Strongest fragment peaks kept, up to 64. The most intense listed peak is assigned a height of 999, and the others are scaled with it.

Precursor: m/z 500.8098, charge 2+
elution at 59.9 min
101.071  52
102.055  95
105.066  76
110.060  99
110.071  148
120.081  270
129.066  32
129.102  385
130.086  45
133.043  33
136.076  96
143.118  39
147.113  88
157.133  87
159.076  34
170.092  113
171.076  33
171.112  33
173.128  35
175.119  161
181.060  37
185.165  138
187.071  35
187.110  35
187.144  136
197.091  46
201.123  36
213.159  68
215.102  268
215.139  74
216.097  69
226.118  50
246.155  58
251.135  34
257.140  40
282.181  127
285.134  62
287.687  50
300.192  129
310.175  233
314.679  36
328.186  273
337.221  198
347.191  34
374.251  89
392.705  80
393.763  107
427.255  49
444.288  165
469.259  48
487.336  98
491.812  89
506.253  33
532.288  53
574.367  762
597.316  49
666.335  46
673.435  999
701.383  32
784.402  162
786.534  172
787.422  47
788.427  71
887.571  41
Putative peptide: (ac)-ATIVSIKAR, 99%
Modified residues: acetylation on the N-terminus; Theoretical neutral mass: 999.6077 Da; Error: -2.6 ppm; Matched intensity: 57%; Cleavages seen: 8 of 8; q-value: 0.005; Neutral mass: 999.605 Da; Residues the ladder does not order: none
Fragment annotation: 673.435 (y6), 574.367 (y5), 328.186 (b3), 215.102 (b2), 310.175 (b3-H2O), 337.221 (y6(2+)), 444.288 (y8(2+)), 175.119 (y1), 185.165 (internal IV-CO), 187.144 (internal TI-CO), 300.192 (a3), 393.763 (y7(2+)), 487.336 (y4), 374.251 (y3), 215.139 (internal TI), 213.159 (internal IV), 246.155 (y2), 287.687 (y5(2+)), 427.255 (b4), 197.091 (b2-H2O), 887.571 (y8), 201.123 (internal SI), 173.128 (internal SI-CO), 187.110 (a2)

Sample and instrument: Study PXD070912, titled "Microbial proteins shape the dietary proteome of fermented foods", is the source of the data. Peptides were generated by digestion with trypsin. Acquired on Orbitrap Exploris 480 with HCD.